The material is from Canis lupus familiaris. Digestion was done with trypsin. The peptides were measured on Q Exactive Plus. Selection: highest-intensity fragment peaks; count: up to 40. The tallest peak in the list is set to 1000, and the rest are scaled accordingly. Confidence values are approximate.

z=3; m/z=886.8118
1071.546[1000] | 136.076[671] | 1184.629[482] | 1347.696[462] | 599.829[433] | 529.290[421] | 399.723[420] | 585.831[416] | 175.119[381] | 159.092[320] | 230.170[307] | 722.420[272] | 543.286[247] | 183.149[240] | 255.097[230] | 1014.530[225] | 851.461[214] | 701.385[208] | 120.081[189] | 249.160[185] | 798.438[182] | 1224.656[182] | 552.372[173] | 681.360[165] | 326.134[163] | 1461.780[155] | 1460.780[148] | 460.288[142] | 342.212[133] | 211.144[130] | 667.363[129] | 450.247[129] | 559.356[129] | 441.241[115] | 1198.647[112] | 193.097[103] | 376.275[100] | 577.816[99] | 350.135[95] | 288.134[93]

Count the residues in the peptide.
20 residues.

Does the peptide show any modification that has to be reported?
Yes. Modification list: a TMT 6/10/11-plex tag on K4.

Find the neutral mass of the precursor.
A neutral mass of 2657.414 Da follows from (m/z − 1.00728) × 3.

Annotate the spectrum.
* 175.119 = y1 +R
* 460.288 = y4 +TAL
* 559.356 = y5 +V
* 722.420 = y6 +Y
* 851.461 = y7 +E
* 1014.530 = y8 +Y
* 1071.546 = y9 +G
* 1184.629 = y10 +L
* 1347.696 = y11 +Y
* 1460.780 = y12 +L
* 1224.656 = y18++
* 211.144 = b2 +IP
* 1198.647 = b8
* 599.829 = b8++
* 342.212 = y3-NH3
* 183.149 = a2
* 288.134 = TW internal
* 350.135 = GYE internal
* 552.372 = PPK(tmt) internal
* 701.385 = PK(tmt)MD internal
* 798.438 = PPK(tmt)MD internal
* 136.076 = Y immonium
* 159.092 = W immonium
* 230.170 = intact tag
* 1461.780 = y12 13C

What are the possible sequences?
1. IPPK(tmt)MDTWLYLGYEYVTALR - high

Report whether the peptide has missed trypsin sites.
The chain stayed uncut after K4, which makes 1.

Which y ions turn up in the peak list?
y1, y4, y5, y6, y7, y8, y9, y10, y11, y12 and y18.

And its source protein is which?
Serotransferrin (INHCA, A0A8C0TKF4), residues 378 to 397 (shared; other genes: 1).

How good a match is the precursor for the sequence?
The error is +0.2 ppm, given a calculated m/z of 886.8116.